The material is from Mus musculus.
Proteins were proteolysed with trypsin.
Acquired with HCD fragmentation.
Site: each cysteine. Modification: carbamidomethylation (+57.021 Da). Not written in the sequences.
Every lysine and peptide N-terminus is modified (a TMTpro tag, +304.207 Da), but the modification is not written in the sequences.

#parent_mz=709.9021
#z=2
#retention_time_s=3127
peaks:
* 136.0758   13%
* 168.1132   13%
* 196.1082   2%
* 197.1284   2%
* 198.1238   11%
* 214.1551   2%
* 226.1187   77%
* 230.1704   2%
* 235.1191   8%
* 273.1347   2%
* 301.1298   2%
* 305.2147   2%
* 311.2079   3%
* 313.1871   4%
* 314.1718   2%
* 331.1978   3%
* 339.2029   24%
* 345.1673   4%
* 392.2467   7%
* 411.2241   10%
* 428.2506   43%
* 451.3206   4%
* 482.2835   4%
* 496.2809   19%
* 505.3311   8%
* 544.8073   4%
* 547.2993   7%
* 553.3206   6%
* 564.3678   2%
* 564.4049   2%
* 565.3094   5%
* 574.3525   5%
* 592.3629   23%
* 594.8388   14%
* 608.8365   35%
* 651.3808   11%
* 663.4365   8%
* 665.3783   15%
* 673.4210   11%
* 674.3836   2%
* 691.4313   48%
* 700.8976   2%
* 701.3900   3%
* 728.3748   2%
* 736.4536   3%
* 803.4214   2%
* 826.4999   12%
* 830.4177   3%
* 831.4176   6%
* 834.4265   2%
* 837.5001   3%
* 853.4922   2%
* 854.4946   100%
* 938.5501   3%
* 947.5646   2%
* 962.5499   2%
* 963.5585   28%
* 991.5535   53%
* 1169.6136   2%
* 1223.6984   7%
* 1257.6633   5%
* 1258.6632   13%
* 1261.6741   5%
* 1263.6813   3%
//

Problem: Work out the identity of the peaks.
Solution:
  331.20 y3 +QLA
  428.25 y4 +P
  565.31 y5 +H
  728.37 y6 +Y
  392.25 b1 +S
  505.33 b2 +L
  592.36 b3 +S
  691.43 b4 +V
  854.49 b5 +Y
  991.55 b6 +H
  496.28 b6(2+)
  544.81 b7(2+) +P
  608.84 b8(2+) +Q
  665.38 b9(2+) +L
  313.19 y3-H2O
  314.17 y3-NH3
  411.22 y4-NH3
  574.35 b3-H2O
  673.42 b4-H2O
  564.37 a3
  663.44 a4
  826.50 a5
  963.56 a6
  700.90 precursor-H2O(2+)
  701.39 precursor-NH3(2+)
  198.12 internal PQ-CO
  226.12 internal PQ
  235.12 internal HP
  273.13 internal YH-CO
  301.13 internal YH
  339.20 internal PQL
  136.08 immonium Y
  305.21 intact tag

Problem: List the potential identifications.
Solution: SLSVYHPQLA
How sure: 99%

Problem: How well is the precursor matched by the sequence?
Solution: m/z (calc) = 709.9018; error = +0.5 ppm.